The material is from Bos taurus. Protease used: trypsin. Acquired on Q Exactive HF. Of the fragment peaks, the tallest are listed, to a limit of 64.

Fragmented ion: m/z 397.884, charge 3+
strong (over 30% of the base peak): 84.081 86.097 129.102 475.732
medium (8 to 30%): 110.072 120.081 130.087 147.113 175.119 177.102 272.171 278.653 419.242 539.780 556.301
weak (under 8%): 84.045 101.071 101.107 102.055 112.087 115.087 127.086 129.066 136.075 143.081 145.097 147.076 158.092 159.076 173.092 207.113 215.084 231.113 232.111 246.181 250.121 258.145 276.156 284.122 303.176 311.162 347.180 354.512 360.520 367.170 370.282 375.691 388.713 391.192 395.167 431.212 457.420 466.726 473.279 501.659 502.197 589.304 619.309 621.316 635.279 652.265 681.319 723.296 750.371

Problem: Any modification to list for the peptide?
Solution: Nope.

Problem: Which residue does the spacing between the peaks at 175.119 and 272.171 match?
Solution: Difference 97.052, in line with proline (P) (residue mass 97.053).

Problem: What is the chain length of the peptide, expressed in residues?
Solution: 10 residues in total.

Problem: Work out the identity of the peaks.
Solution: [(84.05, "E-H2O immonium"), (84.08, "K-NH3 immonium"), (86.10, "L/I immonium"), (101.11, "K immonium"), (102.06, "E immonium"), (110.07, "H immonium"), (112.09, "R-NH3 immonium"), (120.08, "F immonium"), (158.09, "y1-NH3"), (175.12, "y1"), (272.17, "y2"), (278.65, "y4++"), (347.18, "y5++"), (375.69, "y6++"), (395.17, "internal AEGH"), (419.24, "y3"), (431.21, "y7-H2O++"), (466.73, "y8-H2O++"), (475.73, "y8++"), (539.78, "y9++"), (556.30, "y4"), (619.31, "b6-NH3"), (750.37, "y6")]

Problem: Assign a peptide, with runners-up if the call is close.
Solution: {"LKAEGHHFPR": "99%"}

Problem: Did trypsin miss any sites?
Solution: 1, located after K2.

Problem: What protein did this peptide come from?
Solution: N-acyl-aliphatic-L-amino acid amidohydrolase (ACY1, F1MR63), residues 145 to 154.

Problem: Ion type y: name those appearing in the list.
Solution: y1, y2, y3, y4, y5, y6, y8 and y9.